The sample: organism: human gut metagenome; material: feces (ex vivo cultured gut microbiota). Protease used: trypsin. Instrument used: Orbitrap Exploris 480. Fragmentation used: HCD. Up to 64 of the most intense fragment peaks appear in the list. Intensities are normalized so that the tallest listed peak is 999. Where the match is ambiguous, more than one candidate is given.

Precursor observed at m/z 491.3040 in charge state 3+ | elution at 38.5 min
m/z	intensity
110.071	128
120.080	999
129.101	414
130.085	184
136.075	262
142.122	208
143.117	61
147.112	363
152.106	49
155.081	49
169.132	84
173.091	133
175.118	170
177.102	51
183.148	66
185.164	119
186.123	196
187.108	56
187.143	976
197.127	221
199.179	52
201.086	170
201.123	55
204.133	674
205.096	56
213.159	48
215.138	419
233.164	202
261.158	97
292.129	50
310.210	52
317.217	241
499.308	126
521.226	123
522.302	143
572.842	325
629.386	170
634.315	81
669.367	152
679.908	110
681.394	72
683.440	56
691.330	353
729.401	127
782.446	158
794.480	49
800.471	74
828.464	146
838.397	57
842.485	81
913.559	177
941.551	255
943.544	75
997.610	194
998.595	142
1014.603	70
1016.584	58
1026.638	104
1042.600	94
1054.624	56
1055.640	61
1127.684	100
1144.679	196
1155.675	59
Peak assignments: 120.080 (immonium F), 187.143 (a2+), 204.133 (y2+), 215.138 (b2+), 129.101 (y1-H2O+), 147.112 (y1+), 572.842 (y11++), 317.217 (y3+), 197.127 (b2-H2O+), 233.164 (internal IF-CO), 186.123 (y2-H2O+), 1144.679 (y11+), 997.610 (y10+), 130.085 (y1-NH3+), 629.386 (y12++), 499.308 (y10++), 185.164 (internal IV-CO), 679.908 (y13++), 1127.684 (a11+), 261.158 (internal IF), 1155.675 (b11+), 683.440 (y7+), 187.108 (y2-NH3+), 310.210 (b3-H2O+), 155.081 (internal PG), 213.159 (internal IV)
Best match: ITIFSARPGIVIGK
Confidence: 0.99
Elemental formula: C69H118N18O17; Calculated monoisotopic mass: 1470.8922 Da; Precursor error: -1.4 ppm; Share of listed intensity explained: 61%; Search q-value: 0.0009; Residues the ladder does not order: S5-R7, P8-V11
Likely co-fragmented peptide: SGFGLC(+57.02)WR/2 at m/z 491.73, with 175.118 (y1+), 292.129 (b3+), 521.226 (y3+), 691.330 (y5+), 838.397 (y6+)